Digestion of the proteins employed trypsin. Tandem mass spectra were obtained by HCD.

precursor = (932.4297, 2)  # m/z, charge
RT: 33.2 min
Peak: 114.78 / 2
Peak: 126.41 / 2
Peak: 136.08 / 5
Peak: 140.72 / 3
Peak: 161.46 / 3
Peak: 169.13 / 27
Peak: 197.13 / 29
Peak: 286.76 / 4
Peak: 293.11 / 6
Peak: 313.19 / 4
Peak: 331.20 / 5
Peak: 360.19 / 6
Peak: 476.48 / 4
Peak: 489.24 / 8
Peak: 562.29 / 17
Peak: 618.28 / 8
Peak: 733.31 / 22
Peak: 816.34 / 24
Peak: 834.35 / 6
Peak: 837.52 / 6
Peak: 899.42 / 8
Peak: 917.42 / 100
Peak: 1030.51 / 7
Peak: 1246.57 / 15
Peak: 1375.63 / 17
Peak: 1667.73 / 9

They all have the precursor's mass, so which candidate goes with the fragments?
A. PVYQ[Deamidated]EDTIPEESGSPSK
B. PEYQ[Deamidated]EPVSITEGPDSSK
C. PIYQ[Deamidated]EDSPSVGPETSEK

Which one? A, PVYQ[Deamidated]EDTIPEESGSPSK. The b and y ions that match come to 13 for A, 0 for B and 2 for C.

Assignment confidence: almost certain
Fragment matches:
331.20 y3
562.29 y6
917.42 y9
1030.51 y10
1246.57 y12
1375.63 y13
1667.73 y15
197.13 b2
360.19 b3
489.24 b4
618.28 b5
733.31 b6
834.35 b7
313.19 y3-H2O
899.42 y9-H2O
816.34 b7-H2O
169.13 a2
293.11 int(YQ[Deamidated])
136.08 Y immonium